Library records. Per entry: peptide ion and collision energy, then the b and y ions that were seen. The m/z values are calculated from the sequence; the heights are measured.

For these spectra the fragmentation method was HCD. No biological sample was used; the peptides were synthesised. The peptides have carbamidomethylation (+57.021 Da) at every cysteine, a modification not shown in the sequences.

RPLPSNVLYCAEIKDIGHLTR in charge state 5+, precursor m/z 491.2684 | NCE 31
175.119 | 8% (y1); 195.115 | 3% (y5+++); 232.653 | 3% (b4++); 254.161 | 32% (b2);
263.658 | 11% (y4++); 276.167 | 9% (y2); 276.169 | 9% (b5++); 292.169 | 6% (y5++);
333.190 | 3% (b6++); 348.711 | 13% (y6++); 351.545 | 3% (y9+++); 367.245 | 61% (b3);
382.724 | 7% (b7++); 389.251 | 16% (y3); 406.225 | 3% (y7++); 418.238 | 3% (y11+++);
470.272 | 16% (y8++); 471.582 | 24% (y12+++); 525.936 | 39% (y13+++); 526.814 | 18% (y9++);
551.330 | 18% (b5); 563.631 | 14% (y14+++); 583.331 | 31% (y5); 591.336 | 11% (y10++);
596.654 | 1% (y15+++); 626.854 | 60% (y11++); 665.373 | 100% (b6); 696.415 | 21% (y6);
706.869 | 69% (y12++); 764.441 | 20% (b7); 788.401 | 35% (y13++); 811.442 | 28% (y7);
844.943 | 10% (y14++); 877.525 | 1% (b8); 894.477 | 1% (y15++); 939.537 | 19% (y8);
1052.621 | 7% (y9); 1181.664 | 4% (y10); 1252.701 | 3% (y11); 1412.731 | 1% (y12)

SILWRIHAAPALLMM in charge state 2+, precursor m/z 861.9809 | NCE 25
281.099 | 6% (y2); 394.183 | 3% (y3); 524.806 | 7% (b9++); 608.851 | 27% (b11++);
665.393 | 85% (b12++); 675.357 | 20% (y6); 705.381 | 2% (y12++); 721.935 | 100% (b13++);
746.394 | 6% (y7); 761.923 | 4% (y13++); 769.472 | 4% (b6); 787.455 | 44% (b14++);
906.531 | 9% (b7); 977.568 | 11% (b8); 1048.605 | 36% (b9); 1329.779 | 5% (b12)

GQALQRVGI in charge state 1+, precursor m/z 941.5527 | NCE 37
186.087 | 42% (b2); 257.124 | 100% (b3); 370.208 | 25% (b4); 498.267 | 6% (b5);
572.352 | 9% (y5); 654.368 | 19% (b6); 685.436 | 7% (y6)

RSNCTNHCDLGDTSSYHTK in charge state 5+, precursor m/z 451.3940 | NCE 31
147.113 | 13% (y1); 244.140 | 13% (b2); 248.160 | 15% (y2); 259.611 | 2% (b4++);
274.645 | 2% (y4++); 318.161 | 2% (y5++); 358.183 | 27% (b3); 361.677 | 12% (y6++);
385.219 | 15% (y3); 412.201 | 13% (y7++); 435.685 | 14% (b7++); 469.714 | 3% (y8++);
498.225 | 8% (y9++); 515.701 | 7% (b8++); 518.214 | 8% (b4); 548.283 | 15% (y4);
573.214 | 100% (b9++); 619.262 | 3% (b5); 629.756 | 1% (b10++); 635.315 | 36% (y5);
658.267 | 4% (b11++); 722.347 | 37% (y6); 733.305 | 18% (b6); 823.394 | 11% (y7);
870.364 | 4% (b7); 995.443 | 4% (y9)

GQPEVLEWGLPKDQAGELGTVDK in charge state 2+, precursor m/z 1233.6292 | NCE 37
147.113 | 24% (y1); 186.087 | 43% (b2); 262.140 | 50% (y2); 361.208 | 18% (y3);
412.183 | 26% (b4); 462.256 | 17% (y4); 511.251 | 30% (b5); 519.277 | 42% (y5);
624.335 | 19% (b6); 632.361 | 32% (y6); 679.352 | 16% (y13++); 753.378 | 14% (b7);
761.404 | 10% (y7); 818.425 | 26% (y8); 889.463 | 19% (y9); 978.507 | 7% (y18++);
996.479 | 9% (b9); 1017.521 | 19% (y10); 1109.563 | 5% (b10); 1132.548 | 24% (y11);
1357.696 | 100% (y13); 1470.780 | 11% (y14); 1527.801 | 25% (y15); 1713.881 | 10% (y16)

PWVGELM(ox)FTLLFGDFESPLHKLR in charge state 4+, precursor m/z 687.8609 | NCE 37
175.119 | 32% (y1); 284.139 | 48% (b2); 288.203 | 22% (y2); 382.250 | 20% (y6++);
383.208 | 25% (b3); 416.298 | 26% (y3); 425.767 | 24% (y7++); 490.288 | 7% (y8++);
553.357 | 33% (y4); 563.822 | 30% (y9++); 569.272 | 46% (b5); 621.336 | 10% (y10++);
649.846 | 69% (y11++); 666.441 | 9% (y5); 682.356 | 63% (b6); 723.380 | 77% (y12++);
763.494 | 100% (y6); 779.922 | 38% (y13++); 829.391 | 48% (b7); 836.464 | 9% (y14++);
850.526 | 79% (y7); 886.988 | 8% (y15++); 960.523 | 6% (y16++); 976.460 | 9% (b8);
979.568 | 45% (y8); 1077.507 | 10% (b9); 1126.637 | 27% (y9); 1190.591 | 8% (b10);
1241.664 | 12% (y10); 1298.685 | 38% (y11); 1445.754 | 16% (y12)

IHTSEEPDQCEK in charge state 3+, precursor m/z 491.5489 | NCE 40
147.113 | 21% (y1); 251.150 | 100% (b2); 276.155 | 7% (y2); 352.198 | 35% (b3);
388.666 | 50% (y6++); 436.186 | 36% (y3); 439.230 | 9% (b4); 564.245 | 26% (y4);
568.273 | 33% (b5); 679.272 | 71% (y5); 680.278 | 12% (y11++); 697.315 | 19% (b6);
776.324 | 47% (y6)

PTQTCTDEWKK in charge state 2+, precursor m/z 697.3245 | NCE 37
147.113 | 34% (y1); 199.108 | 46% (b2); 275.208 | 55% (y2); 327.166 | 24% (b3);
428.214 | 12% (b4); 461.287 | 56% (y3); 483.721 | 6% (y7++); 534.245 | 8% (y8++);
590.330 | 37% (y4); 598.274 | 3% (y9++); 648.798 | 8% (y10++); 705.357 | 24% (y5);
804.319 | 14% (b7); 806.404 | 33% (y6); 933.362 | 4% (b8); 966.435 | 61% (y7);
1067.483 | 100% (y8); 1195.541 | 28% (y9); 1296.589 | 36% (y10)

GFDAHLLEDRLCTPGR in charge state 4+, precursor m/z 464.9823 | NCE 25
165.100 | 1% (y3++); 175.119 | 1% (y1); 205.097 | 5% (b2); 320.124 | 1% (b3);
329.193 | 2% (y3); 430.232 | 2% (y7++); 430.241 | 2% (y4); 443.903 | 1% (y11+++);
487.745 | 4% (y8++); 489.589 | 16% (y12+++); 513.268 | 9% (y13+++); 528.220 | 1% (b5);
551.611 | 100% (y14+++); 552.267 | 46% (y9++); 590.271 | 1% (y5); 600.633 | 2% (y15+++);
608.809 | 13% (y10++); 665.351 | 13% (y11++); 714.340 | 1% (b12++); 733.880 | 2% (y12++)